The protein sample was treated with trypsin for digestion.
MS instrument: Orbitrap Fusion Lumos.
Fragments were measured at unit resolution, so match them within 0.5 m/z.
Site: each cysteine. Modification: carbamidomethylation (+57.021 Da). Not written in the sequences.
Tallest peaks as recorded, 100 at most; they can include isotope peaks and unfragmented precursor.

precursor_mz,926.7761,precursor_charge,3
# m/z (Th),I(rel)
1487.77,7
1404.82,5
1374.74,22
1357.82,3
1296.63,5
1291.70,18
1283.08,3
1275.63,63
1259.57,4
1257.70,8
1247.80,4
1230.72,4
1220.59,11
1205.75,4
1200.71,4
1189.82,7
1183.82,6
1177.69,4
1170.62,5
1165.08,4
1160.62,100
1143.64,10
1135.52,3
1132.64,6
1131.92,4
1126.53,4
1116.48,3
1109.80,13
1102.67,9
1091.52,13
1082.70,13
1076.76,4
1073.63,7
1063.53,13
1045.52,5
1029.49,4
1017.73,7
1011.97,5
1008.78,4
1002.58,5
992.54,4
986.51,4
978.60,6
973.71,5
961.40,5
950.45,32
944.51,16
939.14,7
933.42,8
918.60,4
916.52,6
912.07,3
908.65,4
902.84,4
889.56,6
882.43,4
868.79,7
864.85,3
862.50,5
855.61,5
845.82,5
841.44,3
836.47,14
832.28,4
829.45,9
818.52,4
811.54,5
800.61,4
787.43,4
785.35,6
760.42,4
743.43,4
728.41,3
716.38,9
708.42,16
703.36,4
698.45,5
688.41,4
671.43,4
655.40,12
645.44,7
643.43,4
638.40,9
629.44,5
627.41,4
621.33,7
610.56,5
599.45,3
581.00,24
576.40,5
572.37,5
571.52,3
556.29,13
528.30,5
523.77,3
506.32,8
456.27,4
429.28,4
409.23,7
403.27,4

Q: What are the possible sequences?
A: WTDLEALDFEALVDPLNQSDTTER, 99%

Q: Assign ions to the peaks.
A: 506.32 -> y4, 621.33 -> y5, 708.42 -> y6, 836.47 -> y7, 950.45 -> y8, 1063.53 -> y9, 1160.62 -> y10, 581.00 -> y10++, 1275.63 -> y11, 638.40 -> y11++, 1374.74 -> y12, 1487.77 -> y13, 1296.63 -> y23++, 403.27 -> b3, 645.44 -> b5, 716.38 -> b6, 829.45 -> b7, 944.51 -> b8, 1091.52 -> b9, 1220.59 -> b10, 1291.70 -> b11, 1404.82 -> b12, 933.42 -> y8-NH3, 1045.52 -> y9-H2O, 1143.64 -> y10-NH3